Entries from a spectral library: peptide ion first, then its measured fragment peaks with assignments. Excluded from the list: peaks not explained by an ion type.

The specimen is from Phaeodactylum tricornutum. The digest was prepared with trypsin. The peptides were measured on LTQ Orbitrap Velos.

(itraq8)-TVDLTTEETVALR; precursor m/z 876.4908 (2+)
102.055	6	Imm-E
112.087	9	Imm-R-NH3
158.092	12	y1-NH3+
175.119	100	y1+
185.128	6	internal AL
201.125	6	internal TV
231.098	6	internal TE
259.093	6	internal EE
271.177	10	y2-NH3+
288.203	9	y2+
330.165	8	internal DLT
342.212	9	y3-NH3+
359.240	15	y3+
360.139	8	internal TEE
406.257	40	b1+
458.310	11	y4+
477.328	6	a2+
505.326	15	b2+
559.356	30	y5+
620.352	53	b3+
688.399	25	y6+
733.437	14	b4+
817.444	12	y7+
834.479	10	b5+
918.492	17	y8+
1019.537	33	y9+
1132.620	67	y10+
1230.615	6	y11-NH3+
1247.647	39	y11+
1294.662	6	b9+
1346.716	31	y12+
Confidence in the match: secure, 99%

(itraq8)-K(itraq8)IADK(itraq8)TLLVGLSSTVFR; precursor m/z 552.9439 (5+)
175.117	4	y1+
322.188	8	y2+
369.255	8	b1++
421.253	10	y3+
490.322	12	b5+++
522.299	10	y4+
524.003	41	b6+++
561.698	100	b7+++
591.326	4	y5-H2O+
599.393	98	b8+++
609.335	19	y5+
632.415	34	b9+++
651.422	84	b10+++
689.115	11	b11+++
696.366	44	y6+
809.447	4	y7+
848.451	4	y8-H2O+
866.470	24	y8+
965.536	6	y9+
Confidence in the match: secure, 99%